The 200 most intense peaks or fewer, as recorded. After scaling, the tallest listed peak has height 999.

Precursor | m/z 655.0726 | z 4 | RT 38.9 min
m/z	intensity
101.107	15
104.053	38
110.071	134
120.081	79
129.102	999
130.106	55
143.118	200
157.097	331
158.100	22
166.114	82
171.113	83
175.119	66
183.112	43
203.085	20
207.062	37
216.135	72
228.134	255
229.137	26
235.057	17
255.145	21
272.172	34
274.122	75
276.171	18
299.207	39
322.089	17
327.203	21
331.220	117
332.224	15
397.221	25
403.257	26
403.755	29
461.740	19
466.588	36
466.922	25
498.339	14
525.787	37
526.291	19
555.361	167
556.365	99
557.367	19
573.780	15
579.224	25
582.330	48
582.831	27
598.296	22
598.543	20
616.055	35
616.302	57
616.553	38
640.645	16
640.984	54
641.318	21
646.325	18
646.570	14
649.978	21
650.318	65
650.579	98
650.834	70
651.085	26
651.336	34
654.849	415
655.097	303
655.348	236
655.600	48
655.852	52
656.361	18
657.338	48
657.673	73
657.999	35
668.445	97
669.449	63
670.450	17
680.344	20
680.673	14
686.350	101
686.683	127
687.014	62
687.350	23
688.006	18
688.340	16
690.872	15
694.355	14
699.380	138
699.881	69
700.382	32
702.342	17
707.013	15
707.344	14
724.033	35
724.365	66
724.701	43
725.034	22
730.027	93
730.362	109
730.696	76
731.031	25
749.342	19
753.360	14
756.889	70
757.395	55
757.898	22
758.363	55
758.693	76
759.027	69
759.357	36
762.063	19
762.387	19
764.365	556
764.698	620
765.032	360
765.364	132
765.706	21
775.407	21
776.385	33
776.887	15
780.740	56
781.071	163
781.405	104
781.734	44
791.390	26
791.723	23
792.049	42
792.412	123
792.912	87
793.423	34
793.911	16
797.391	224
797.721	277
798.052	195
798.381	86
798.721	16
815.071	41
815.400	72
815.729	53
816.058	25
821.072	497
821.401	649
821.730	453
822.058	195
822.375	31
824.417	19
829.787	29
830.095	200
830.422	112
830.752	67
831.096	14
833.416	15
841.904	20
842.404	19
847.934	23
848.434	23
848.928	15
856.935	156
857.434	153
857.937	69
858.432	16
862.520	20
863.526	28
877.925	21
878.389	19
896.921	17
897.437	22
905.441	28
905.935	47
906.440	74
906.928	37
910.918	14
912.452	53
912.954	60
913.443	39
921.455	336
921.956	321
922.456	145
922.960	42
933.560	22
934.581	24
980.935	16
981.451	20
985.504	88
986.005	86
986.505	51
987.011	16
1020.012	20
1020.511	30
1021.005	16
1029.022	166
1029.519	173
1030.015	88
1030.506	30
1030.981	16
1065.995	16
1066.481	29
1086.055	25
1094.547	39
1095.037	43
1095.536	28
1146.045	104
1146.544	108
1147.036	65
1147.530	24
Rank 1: GVAVCMSKEEADSFLKEVFTDRR, 0.99
Modifications: none | Share of listed intensity explained: 72% | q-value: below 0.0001 | From protein: Phosphoribosylamine--glycine ligase (purD, B2UN65) | Position in protein: 151-173 | Neutral mass: 2616.261 Da
Peaks accounted for: 175.119 (y1) | 331.220 (y2) | 166.114 (y2²⁺) | 397.221 (y6²⁺) | 461.740 (y7²⁺) | 525.787 (y8²⁺) | 582.330 (y9²⁺) | 699.380 (y11²⁺) | 466.588 (y11³⁺) | 756.889 (y12²⁺) | 792.412 (y13²⁺) | 856.935 (y14²⁺) | 921.455 (y15²⁺) | 985.504 (y16²⁺) | 657.338 (y16³⁺) | 1029.022 (y17²⁺) | 686.350 (y17³⁺) | 1094.547 (y18²⁺) | 730.027 (y18³⁺) | 1146.045 (y19²⁺) | 764.365 (y19³⁺) | 797.391 (y20³⁺) | 598.296 (y20⁴⁺) | 821.072 (y21³⁺) | 616.055 (y21⁴⁺) | 157.097 (b2) | 228.134 (b3) | 327.203 (b4) | 776.385 (b8) | 905.441 (y7-NH3) | 690.872 (y11-NH3²⁺) | 847.934 (y14-H2O²⁺) | 912.452 (y15-H2O²⁺) | 1020.012 (y17-H2O²⁺) | 1020.511 (y17-NH3²⁺) | 758.363 (b8-H2O) | 129.102 (a2) | 299.207 (a4) | 650.579 (p-H2O⁴⁺) | 143.118 (int VA-CO) | 171.113 (int VA) | 203.085 (int VC) | 207.062 (int CM-CO) | 216.135 (int SK) | 235.057 (int CM) | 274.122 (int AVC) | 322.089 (int CMS) | 101.107 (immonium K) | 104.053 (immonium M) | 120.081 (immonium F) | 130.106 (a2 iso1) | 158.100 (b2 iso1) | 229.137 (b3 iso1) | 332.224 (y2 iso1) | 466.922 (y11³⁺ iso1) | 526.291 (y8²⁺ iso1) | 582.831 (y9²⁺ iso1) | 598.543 (y20⁴⁺ iso1) | 616.302 (y21⁴⁺ iso1) | 616.553 (y21⁴⁺ iso2) | 650.834 (p-H2O⁴⁺ iso1) | 651.085 (p-H2O⁴⁺ iso2) | 651.336 (p-H2O⁴⁺ iso3) | 657.673 (y16³⁺ iso1) | 686.683 (y17³⁺ iso1) | 687.014 (y17³⁺ iso2) | 687.350 (y17³⁺ iso3) | 699.881 (y11²⁺ iso1) | 700.382 (y11²⁺ iso2) | 730.362 (y18³⁺ iso1) | 730.696 (y18³⁺ iso2) | 731.031 (y18³⁺ iso3) | 757.395 (y12²⁺ iso1) | 757.898 (y12²⁺ iso2) | 764.698 (y19³⁺ iso1) | 765.032 (y19³⁺ iso2) | 765.364 (y19³⁺ iso3) | 792.912 (y13²⁺ iso1) | 797.721 (y20³⁺ iso1) | 798.052 (y20³⁺ iso2) | 798.381 (y20³⁺ iso3) | 821.401 (y21³⁺ iso1) | 821.730 (y21³⁺ iso2) | 822.058 (y21³⁺ iso3) | 848.434 (y14-H2O²⁺ iso1) | 848.928 (y14-H2O²⁺ iso2) | 857.434 (y14²⁺ iso1) | 857.937 (y14²⁺ iso2) | 858.432 (y14²⁺ iso3) | 912.954 (y15-H2O²⁺ iso1) | 921.956 (y15²⁺ iso1) | 922.456 (y15²⁺ iso2) | 922.960 (y15²⁺ iso3) | 986.005 (y16²⁺ iso1) | 986.505 (y16²⁺ iso2) | 987.011 (y16²⁺ iso3) | 1021.005 (y17-NH3²⁺ iso1) | 1029.519 (y17²⁺ iso1) | 1030.015 (y17²⁺ iso2) | 1146.544 (y19²⁺ iso1) | 1147.036 (y19²⁺ iso2) | 1147.530 (y19²⁺ iso3)
Probably mixed in: KFGIGEQEREAASFMAGHLGLIPR, charge 4, m/z 654.35; its peaks: 272.172 (y2) | 276.171 (b2) | 498.339 (y4) | 555.361 (y5) | 668.445 (y6) | 862.520 (y8) | 933.560 (y9)

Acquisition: Sample origin: Akkermansia muciniphila ATCC BAA-835. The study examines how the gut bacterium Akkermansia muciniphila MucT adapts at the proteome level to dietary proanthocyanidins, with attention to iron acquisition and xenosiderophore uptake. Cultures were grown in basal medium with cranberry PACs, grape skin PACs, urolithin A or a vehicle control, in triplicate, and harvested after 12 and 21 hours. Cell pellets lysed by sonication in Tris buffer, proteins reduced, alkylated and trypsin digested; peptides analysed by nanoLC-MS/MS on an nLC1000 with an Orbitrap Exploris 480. Experimental condition: strain: MucT (ATCC BAA-835); material: cells; medium: basal medium; treatment: vehicle control; time: 21 h. The proteins had been digested by trypsin. Tandem mass spectra were obtained on Orbitrap Exploris 480 by means of HCD fragmentation.